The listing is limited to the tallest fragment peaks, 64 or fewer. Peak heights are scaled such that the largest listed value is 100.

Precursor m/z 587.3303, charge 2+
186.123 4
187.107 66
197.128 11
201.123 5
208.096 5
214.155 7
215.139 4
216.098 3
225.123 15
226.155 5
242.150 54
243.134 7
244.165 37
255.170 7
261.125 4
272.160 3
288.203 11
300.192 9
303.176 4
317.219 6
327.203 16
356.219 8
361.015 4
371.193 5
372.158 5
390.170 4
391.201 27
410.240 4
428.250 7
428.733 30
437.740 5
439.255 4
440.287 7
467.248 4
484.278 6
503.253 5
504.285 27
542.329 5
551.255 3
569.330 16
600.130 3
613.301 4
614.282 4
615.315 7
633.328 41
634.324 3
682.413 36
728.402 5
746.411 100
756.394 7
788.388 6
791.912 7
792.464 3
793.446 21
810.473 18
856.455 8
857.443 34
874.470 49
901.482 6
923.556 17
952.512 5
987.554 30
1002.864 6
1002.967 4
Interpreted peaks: 244.165 -> y2; 391.201 -> y3; 504.285 -> y4; 633.328 -> y5; 746.411 -> y6; 874.470 -> y7; 437.740 -> y7(2+); 987.554 -> y8; 187.107 -> b2; 300.192 -> b3; 428.250 -> b4; 226.155 -> y2-H2O; 327.203 -> y3-CH4SO; 440.287 -> y4-CH4SO; 569.330 -> y5-CH4SO; 615.315 -> y5-H2O; 682.413 -> y6-CH4SO; 728.402 -> y6-H2O; 810.473 -> y7-CH4SO; 856.455 -> y7-H2O; 857.443 -> y7-NH3; 428.733 -> y7-H2O(2+); 923.556 -> y8-CH4SO; 410.240 -> b4-H2O; 214.155 -> internal IQ-CO; 215.139 -> internal LE-CO; 225.123 -> internal LE-H2O; 242.150 -> internal IQ; 243.134 -> internal LE; 261.125 -> internal IM[Oxidation]; 356.219 -> internal LEI; 371.193 -> internal QLE; 372.158 -> internal EIM[Oxidation]-H2O; 390.170 -> internal EIM[Oxidation]; 484.278 -> internal IQLE; 503.253 -> internal LEIM[Oxidation]
Peptide: SVIQLEIM[Oxidation]PK
Confidence: 99%
Lower-ranked matches: none in contention
Formula: C52H92N12O16S; Theoretical neutral mass: 1172.6475 Da; Precursor error: -1.2 ppm; Bond coverage: 7 of 9; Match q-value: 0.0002; Protein: Glutamate synthase, small subunit (gltD-2, Q8KFC5); Observed mass: 1172.646 Da; Order not fixed by the main ion series: S1-V2, P9-K10

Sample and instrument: Sample origin: Chlorobaculum tepidum TLS. Conditions of this sample: material: whole cell lysate; time: 40 hours post incubation. enzyme=trypsin. The technique used to fragment the peptides was HCD.